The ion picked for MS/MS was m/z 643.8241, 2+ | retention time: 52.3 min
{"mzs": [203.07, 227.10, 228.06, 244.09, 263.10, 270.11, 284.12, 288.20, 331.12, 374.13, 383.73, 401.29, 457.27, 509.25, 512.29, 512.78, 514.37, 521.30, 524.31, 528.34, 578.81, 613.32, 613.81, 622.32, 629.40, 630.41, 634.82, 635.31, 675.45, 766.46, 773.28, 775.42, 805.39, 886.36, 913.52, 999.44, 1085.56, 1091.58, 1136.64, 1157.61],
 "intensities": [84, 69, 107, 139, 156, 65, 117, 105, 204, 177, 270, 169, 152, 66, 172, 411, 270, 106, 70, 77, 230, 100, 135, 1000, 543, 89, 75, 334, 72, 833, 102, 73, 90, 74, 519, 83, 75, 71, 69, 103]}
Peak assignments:
288.20,y2 +IR
401.29,y3 +L
514.37,y4 +I
629.40,y5 +D
766.46,y6 +H
383.73,y6^2+
913.52,y7 +F
457.27,y7^2+
521.30,y8^2+ +Q
578.81,y9^2+ +D
374.13,b3 +(+43.01)-SDQ
773.28,b6 +FHD
886.36,b7 +I
999.44,b8 +L
512.29,y8-18^2+
512.78,y8-17^2+
228.06,b2-18
634.82,parent-18^2+
635.31,parent-17^2+
244.09,int(DQ)
Candidate: (+43.01)-SDQFHDILIR
Certainty: 99%
PTMs: carbamylation on the N-terminus
Chemical formula: C56H87N17O18
Monoisotopic mass: 1285.6415 Da
Error: -6.1 ppm
Matched intensity: 64%
Protein match: Programmed cell death protein 6 (PDCD6, O75340)
Taxon: Homo sapiens
Residues whose order the peaks leave open: I9-R10

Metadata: Taxon: Homo sapiens. Experimental condition: strain: BT-474; material: cultured breast cancer cells; extract: full proteome, hydrophilic strong anion exchange fractionation; fraction: 11. Dissociation method: HCD.